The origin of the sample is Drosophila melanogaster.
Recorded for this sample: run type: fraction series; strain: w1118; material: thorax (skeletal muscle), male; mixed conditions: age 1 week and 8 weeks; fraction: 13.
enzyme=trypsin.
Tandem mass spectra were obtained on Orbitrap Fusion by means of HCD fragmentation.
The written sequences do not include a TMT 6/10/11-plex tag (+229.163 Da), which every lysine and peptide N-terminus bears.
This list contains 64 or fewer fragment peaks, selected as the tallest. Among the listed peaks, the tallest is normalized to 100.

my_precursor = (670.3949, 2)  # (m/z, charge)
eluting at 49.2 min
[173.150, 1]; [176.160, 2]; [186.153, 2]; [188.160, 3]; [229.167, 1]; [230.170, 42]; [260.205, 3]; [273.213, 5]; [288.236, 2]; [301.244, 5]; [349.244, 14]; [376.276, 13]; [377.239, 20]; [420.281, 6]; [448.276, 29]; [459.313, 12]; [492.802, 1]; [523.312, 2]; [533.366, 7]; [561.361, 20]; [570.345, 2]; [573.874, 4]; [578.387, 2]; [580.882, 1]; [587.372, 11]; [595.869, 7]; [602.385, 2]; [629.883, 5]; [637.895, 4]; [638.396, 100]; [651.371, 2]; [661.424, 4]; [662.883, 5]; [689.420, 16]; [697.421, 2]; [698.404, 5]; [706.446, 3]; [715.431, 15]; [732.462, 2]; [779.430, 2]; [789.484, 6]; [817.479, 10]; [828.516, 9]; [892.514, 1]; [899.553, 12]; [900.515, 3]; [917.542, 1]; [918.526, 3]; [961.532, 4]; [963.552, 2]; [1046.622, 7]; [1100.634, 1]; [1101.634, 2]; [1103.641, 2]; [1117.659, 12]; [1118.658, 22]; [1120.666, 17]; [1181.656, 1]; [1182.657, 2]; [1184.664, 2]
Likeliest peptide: FAIQQM[Oxidation]K
Match confidence: 0.99
Mods: oxidation on M6
Chemical formula: C55[13C]8H104N12[15N]2O15S
Theoretical neutral mass: 1338.7735 Da
Explained intensity: 71%
Backbone bonds with an ion: 6 of 6
Protein match: Proline dehydrogenase 1, mitochondrial (slgA, Q04499)
Protein positions: 580-586
Assigned peaks: 230.170 [tag ion], 349.244 [a1], 376.276 [y1], 377.239 [b1], 420.281 [a2], 448.276 [b2], 459.313 [y2-CH4SO], 523.312 [y2], 533.366 [a3], 561.361 [b3], 587.372 [y3-CH4SO], 638.396 [prec-CH4SO^2], 651.371 [y3], 661.424 [a4], 689.420 [b4], 715.431 [y4-CH4SO], 779.430 [y4], 789.484 [a5], 817.479 [b5], 828.516 [y5-CH4SO], 892.514 [y5], 899.553 [y6-CH4SO], 900.515 [b6-CH4SO], 963.552 [y6]